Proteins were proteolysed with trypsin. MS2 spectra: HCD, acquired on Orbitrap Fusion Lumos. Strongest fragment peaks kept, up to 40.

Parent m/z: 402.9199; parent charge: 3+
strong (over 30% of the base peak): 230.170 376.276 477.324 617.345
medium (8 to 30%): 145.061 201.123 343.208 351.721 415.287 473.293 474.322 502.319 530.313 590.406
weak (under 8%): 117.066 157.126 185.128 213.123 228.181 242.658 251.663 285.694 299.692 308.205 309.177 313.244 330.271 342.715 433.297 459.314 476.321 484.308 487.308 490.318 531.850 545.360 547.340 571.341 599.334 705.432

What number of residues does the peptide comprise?
Residues: 7.

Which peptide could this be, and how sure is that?
SGK[+229.1629]DLTK[+229.1629] (99%)

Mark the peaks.
y1 = 376.28 | y2 = 477.32 | y3 = 590.41 | y4 = 705.43 | y5^2 = 531.85 | b2 = 145.06 | b3 = 502.32 | b3^2 = 251.66 | b4 = 617.35 | b4^2 = 309.18 | y2-H2O = 459.31 | b3-H2O = 484.31 | b3-H2O^2 = 242.66 | b4-H2O = 599.33 | a2 = 117.07 | a3 = 474.32 | internal-GK[+229.1629] = 415.29 | internal-K[+229.1629]D = 473.29 | internal-GK[+229.1629]D = 530.31 | whole tag = 230.17

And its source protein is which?
Protein SET (SET, Q01105), residues 175 to 181.

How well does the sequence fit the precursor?
The error is -0.5 ppm relative to the theoretical m/z of 402.9201.